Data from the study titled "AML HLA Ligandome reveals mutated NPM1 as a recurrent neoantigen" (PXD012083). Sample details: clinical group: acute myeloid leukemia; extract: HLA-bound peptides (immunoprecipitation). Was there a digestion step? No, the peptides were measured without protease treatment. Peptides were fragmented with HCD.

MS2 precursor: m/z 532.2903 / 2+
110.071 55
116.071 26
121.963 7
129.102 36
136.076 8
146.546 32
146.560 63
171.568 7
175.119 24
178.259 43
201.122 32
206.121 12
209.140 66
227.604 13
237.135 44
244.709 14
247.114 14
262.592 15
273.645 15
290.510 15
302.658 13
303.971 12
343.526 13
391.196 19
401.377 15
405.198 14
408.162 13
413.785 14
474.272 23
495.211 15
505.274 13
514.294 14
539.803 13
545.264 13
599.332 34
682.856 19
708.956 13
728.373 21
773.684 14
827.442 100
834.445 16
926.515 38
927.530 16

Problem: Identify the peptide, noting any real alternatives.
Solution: HVVEPMPVR - confident, 99%

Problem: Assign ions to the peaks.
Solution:
mz,ion
175.119,y1
599.332,y5
728.373,y6
827.442,y7
926.515,y8
237.135,b2
209.140,a2
110.071,immonium H